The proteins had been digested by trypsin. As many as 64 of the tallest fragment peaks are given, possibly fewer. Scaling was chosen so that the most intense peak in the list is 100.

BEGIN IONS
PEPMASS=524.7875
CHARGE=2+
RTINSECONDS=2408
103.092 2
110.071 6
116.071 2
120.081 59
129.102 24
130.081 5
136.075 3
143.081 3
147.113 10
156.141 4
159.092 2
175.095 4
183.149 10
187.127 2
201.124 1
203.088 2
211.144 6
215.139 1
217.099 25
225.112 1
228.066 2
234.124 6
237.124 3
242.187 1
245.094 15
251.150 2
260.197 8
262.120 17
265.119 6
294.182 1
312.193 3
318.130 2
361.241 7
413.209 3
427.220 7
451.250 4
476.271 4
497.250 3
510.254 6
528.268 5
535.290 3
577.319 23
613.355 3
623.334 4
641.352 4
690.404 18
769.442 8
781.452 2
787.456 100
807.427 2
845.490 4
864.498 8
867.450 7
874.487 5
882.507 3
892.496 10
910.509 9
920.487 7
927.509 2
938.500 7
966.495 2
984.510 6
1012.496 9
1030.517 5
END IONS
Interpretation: FNPLTDTLK [0.99]
Mods: none | Elemental formula: C48H77N11O15 | Monoisotopic mass: 1047.5601 Da | Matched intensity: 65% | Backbone bonds with an ion: 8 of 8 | Observed mass: 1047.560 Da
Identified fragments:
| m/z | ion |
|---|---|
| 120.08 | Imm-F |
| 129.10 | y1-H2O |
| 147.11 | y1 |
| 183.15 | PL-CO internal |
| 211.14 | PL internal |
| 215.14 | LT internal |
| 234.12 | a2 |
| 242.19 | y2-H2O |
| 245.09 | b2-NH3 |
| 260.20 | y2 |
| 262.12 | b2 |
| 294.18 | PLT-H2O internal |
| 312.19 | PLT internal |
| 318.13 | TDT internal |
| 361.24 | y3 |
| 427.22 | PLTD internal |
| 451.25 | y8++ |
| 476.27 | y4 |
| 528.27 | PLTDT internal |
| 577.32 | y5 |
| 641.35 | PLTDTL internal |
| 690.40 | y6 |
| 769.44 | y7-H2O |
| 787.46 | y7 |